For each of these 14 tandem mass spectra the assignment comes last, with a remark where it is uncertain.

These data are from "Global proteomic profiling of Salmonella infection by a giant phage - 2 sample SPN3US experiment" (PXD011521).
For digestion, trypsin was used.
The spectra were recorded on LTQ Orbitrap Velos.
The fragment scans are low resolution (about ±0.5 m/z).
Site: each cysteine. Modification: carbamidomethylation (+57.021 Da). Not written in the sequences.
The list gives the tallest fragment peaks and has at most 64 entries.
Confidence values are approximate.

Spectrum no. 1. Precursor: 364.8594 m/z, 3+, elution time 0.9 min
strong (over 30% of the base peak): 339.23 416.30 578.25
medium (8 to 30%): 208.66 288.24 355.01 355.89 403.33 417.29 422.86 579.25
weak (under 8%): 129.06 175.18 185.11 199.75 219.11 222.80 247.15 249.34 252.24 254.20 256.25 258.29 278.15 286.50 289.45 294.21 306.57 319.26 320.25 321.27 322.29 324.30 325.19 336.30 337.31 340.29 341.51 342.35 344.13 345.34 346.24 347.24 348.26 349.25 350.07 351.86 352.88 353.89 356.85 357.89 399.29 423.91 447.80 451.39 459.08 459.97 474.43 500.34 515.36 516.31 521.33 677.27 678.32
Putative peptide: (ac)-LSDYGVQLR
Probability correct: 90%
Chemical formula: C48H77N13O16 | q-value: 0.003
Ions assigned: y1 (175.18) | y3^2 (208.66) | y2 (288.24) | b6^2 (339.23) | y3-17 (399.29) | b7^2 (403.33) | y3 (416.30) | y3+i (417.29) | y4 (515.36) | b4 (521.33) | b5 (578.25) | b5+i (579.25) | b6 (677.27) | b6+i (678.32)

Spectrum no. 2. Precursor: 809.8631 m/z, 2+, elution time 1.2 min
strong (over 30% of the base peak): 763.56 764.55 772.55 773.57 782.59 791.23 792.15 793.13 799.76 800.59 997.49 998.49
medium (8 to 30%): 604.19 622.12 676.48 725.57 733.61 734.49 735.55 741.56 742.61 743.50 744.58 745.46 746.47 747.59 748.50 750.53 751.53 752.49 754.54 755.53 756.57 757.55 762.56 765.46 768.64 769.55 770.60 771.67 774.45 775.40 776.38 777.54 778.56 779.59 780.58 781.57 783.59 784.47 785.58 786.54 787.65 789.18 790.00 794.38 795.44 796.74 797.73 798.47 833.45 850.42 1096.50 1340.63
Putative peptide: M(ox)ME(me)TVFSSLTDAEK
Probability correct: 20%
Other possibilities: MM(ox)E(me)TVFSSLTDAEK (20%)
These differ only in where the modification sits.
Ions assigned (first sequence): b5-18 (604.19) | y6 (676.48) | y7-18 (745.46) | b6-18 (751.53) | y7 (763.56) | b6 (769.55) | y8 (850.42) | y9 (997.49) | y9+i (998.49) | y10 (1096.50) | y12 (1340.63)

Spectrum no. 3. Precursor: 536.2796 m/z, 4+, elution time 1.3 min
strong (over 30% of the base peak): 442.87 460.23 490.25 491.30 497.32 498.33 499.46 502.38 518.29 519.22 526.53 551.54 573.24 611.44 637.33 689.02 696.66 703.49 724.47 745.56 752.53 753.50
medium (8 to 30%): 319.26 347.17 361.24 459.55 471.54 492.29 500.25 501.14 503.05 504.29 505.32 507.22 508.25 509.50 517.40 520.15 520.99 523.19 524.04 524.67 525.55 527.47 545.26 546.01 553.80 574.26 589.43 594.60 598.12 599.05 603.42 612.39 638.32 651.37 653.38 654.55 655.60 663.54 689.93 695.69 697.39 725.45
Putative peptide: no confident match

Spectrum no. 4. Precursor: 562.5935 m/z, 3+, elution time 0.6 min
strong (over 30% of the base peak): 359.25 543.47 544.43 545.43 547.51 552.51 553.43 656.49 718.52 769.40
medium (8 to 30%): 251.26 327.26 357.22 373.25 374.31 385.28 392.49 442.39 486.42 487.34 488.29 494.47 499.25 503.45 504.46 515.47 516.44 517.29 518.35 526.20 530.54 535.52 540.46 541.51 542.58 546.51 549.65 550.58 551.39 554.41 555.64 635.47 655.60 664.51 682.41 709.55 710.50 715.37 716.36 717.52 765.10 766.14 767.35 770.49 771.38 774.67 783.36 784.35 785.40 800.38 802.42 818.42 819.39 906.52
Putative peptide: unidentified

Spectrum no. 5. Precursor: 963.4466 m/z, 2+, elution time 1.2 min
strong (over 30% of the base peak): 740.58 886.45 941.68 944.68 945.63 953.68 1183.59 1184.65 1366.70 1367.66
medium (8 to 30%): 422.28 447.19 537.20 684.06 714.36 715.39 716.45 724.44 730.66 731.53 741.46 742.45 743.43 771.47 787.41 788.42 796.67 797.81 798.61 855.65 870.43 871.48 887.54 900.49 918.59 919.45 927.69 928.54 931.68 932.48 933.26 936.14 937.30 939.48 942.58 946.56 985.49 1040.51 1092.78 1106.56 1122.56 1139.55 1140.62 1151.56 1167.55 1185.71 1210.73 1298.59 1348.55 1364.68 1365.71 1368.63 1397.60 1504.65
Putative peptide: unassigned

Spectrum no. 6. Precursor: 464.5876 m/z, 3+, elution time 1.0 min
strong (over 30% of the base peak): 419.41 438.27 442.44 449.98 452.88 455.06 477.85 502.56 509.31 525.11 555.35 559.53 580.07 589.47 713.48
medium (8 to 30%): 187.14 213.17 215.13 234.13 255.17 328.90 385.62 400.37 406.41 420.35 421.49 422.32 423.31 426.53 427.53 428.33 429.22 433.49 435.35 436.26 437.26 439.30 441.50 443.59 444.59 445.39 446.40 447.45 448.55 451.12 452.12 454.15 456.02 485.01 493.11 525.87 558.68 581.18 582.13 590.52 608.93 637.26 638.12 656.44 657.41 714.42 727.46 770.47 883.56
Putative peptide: VITQLTGGLAGM(diox)AK
Probability correct: 85%
Chemical formula: C59H106N16O20S | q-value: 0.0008
Ions assigned: b2 (213.17) | y5^2 (255.17) | y9^2 (419.41) | b9-18^2 (433.49) | y4 (438.27) | y4+i (439.30) | b9^2 (442.44) | b10^2 (477.85) | y5 (509.31) | b5 (555.35) | b6 (656.44) | b7 (713.48) | b7+i (714.42) | b8 (770.47) | b9 (883.56)

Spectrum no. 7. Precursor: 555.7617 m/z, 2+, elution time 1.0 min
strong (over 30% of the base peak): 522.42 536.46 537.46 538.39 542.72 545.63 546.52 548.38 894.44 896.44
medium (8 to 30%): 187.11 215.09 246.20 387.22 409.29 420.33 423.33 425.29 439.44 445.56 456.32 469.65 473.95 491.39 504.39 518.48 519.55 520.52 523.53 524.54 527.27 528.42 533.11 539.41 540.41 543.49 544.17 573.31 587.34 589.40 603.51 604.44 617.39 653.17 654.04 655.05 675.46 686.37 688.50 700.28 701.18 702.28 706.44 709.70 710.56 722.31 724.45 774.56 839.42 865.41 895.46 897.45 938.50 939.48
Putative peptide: DVGDW(ox)LYAR
Probability correct: 65%
Ions assigned: a2 (187.11) | b2 (215.09) | y2 (246.20) | b4 (387.22) | y3 (409.29) | y6^2 (420.33) | y4 (522.42) | y4+i (523.53) | b6 (702.28) | y5 (724.45) | y6 (839.42) | b7 (865.41) | y7 (896.44) | y7+i (897.45)

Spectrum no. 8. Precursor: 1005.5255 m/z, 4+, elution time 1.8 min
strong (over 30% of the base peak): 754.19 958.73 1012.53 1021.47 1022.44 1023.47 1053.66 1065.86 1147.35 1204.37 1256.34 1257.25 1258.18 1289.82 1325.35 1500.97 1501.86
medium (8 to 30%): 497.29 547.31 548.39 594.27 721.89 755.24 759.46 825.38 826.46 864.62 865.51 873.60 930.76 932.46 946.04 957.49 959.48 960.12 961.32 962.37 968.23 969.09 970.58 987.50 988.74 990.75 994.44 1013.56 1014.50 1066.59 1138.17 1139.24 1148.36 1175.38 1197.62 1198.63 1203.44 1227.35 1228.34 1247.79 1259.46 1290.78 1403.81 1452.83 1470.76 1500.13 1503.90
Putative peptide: unknown

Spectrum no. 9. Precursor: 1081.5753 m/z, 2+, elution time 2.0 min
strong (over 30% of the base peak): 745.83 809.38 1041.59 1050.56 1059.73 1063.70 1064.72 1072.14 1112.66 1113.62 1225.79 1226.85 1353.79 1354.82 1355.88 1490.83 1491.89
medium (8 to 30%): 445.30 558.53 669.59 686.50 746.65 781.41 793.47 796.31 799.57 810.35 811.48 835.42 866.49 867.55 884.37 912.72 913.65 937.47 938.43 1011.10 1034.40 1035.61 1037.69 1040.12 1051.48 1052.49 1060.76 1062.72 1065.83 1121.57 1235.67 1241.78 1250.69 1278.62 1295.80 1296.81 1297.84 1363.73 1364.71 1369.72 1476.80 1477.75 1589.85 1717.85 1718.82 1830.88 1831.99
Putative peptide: no reliable match

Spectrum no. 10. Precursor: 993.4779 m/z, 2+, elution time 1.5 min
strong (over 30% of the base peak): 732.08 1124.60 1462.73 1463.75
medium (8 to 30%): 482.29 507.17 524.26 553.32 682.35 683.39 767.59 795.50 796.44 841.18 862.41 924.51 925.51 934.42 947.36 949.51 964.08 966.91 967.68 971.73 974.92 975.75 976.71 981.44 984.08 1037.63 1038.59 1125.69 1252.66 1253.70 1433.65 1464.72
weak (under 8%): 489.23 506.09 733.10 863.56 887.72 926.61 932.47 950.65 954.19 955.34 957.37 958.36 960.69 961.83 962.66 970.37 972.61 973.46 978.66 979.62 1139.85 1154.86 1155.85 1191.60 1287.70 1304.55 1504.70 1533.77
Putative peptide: W(kyn)DFAPLQSLELEAGYSR
Probability correct: 85%
Chemical formula: C90H132N22O29 | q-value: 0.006
Ions assigned: y4 (482.29) | b4-18 (506.09) | b4 (524.26) | y5 (553.32) | y6 (682.35) | y6+i (683.39) | y13^2 (732.08) | y14^2 (767.59) | y7 (795.50) | y7+i (796.44) | y15^2 (841.18) | b7 (862.41) | b7+i (863.56) | y8 (924.51) | y8+i (925.51) | b8-17 (932.47) | b8 (949.51) | b8+i (950.65) | y9 (1037.63) | y10 (1124.60) | y10+i (1125.69) | b10 (1191.60) | y11 (1252.66) | b11-17 (1287.70) | b11 (1304.55) | b12 (1433.65) | y13 (1462.73) | y13+i (1463.75) | b13 (1504.70)

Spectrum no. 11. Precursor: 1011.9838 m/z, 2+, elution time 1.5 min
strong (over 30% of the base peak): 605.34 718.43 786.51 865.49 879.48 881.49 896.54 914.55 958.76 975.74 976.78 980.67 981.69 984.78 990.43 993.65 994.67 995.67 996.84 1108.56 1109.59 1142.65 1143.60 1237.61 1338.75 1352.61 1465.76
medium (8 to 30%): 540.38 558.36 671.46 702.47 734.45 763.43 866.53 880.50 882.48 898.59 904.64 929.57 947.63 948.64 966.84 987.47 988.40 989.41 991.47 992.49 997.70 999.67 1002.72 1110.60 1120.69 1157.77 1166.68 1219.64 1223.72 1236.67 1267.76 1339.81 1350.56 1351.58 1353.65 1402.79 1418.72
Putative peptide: no reliable match

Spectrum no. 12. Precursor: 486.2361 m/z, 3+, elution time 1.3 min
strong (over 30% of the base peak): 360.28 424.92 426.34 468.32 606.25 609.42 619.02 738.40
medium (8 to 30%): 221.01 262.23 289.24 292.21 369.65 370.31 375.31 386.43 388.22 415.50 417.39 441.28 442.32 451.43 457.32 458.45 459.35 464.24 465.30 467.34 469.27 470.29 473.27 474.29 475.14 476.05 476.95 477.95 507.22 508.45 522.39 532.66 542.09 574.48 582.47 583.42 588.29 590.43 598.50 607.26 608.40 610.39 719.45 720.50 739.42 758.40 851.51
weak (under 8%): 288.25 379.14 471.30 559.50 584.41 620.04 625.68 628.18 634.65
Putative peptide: GM(diox)ASGAVIESFLDK
Probability correct: 85%
Chemical formula: C62H101N15O23S | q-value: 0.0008
Ions assigned: y2 (262.23) | b3 (292.21) | b8^2 (360.28) | y3 (375.31) | b4 (379.14) | b9^2 (424.92) | y7^2 (426.34) | b10^2 (468.32) | y8^2 (476.05) | b6 (507.22) | y4 (522.39) | b11^2 (542.09) | b7-18 (588.29) | b12^2 (598.50) | b7 (606.25) | b7+i (607.26) | y5 (609.42) | y5+i (610.39) | y12^2 (619.02) | b8 (719.45) | b8+i (720.50) | y6 (738.40) | y6+i (739.42) | y7 (851.51)

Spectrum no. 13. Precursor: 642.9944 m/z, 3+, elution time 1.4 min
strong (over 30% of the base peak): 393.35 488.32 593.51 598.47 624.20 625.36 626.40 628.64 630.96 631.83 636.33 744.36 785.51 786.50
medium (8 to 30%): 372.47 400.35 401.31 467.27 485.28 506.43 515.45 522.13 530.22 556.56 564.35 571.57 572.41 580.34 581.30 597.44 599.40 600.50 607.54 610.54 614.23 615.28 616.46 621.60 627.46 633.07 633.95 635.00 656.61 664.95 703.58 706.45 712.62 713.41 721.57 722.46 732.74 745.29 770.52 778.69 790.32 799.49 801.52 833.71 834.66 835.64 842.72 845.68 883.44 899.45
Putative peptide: ELLEIEGLDEPTVEALR at M+1
Probability correct: 45%
Ions assigned: b4-18 (467.27) | b4 (485.28) | y4 (488.32) | y9^2 (515.45) | b10^2 (571.57) | b5-18 (580.34) | b5 (598.47) | y11^2 (600.50) | y12^2 (664.95) | y13^2 (721.57) | y7 (785.51) | y7+i (786.50) | y15^2 (842.72)

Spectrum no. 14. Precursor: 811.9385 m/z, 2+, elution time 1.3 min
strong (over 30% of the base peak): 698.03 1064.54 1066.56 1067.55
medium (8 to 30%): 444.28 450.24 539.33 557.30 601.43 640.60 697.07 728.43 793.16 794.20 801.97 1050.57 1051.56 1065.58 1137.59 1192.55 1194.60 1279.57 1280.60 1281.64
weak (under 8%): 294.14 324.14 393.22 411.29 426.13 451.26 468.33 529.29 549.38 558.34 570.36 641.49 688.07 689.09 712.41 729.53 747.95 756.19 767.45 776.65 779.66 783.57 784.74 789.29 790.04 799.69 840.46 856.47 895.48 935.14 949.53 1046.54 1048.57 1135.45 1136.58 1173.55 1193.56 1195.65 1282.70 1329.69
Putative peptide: EVISGAP(ox)LQYVGVFK
Probability correct: 60%
Ions assigned: y2 (294.14) | b3-18 (324.14) | y3 (393.22) | b4-18 (411.29) | y4 (450.24) | y4+i (451.26) | a6 (529.29) | b6-18 (539.33) | y5 (549.38) | b6 (557.30) | b6+i (558.34) | y13^2 (698.03) | y6 (712.41) | y7 (840.46) | a10 (1046.54) | y9-18 (1048.57) | y9 (1066.56) | y9+i (1067.55) | y10 (1137.59) | b11 (1173.55) | y11 (1194.60) | y11+i (1195.65) | y12 (1281.64) | y12+i (1282.70) | b13 (1329.69)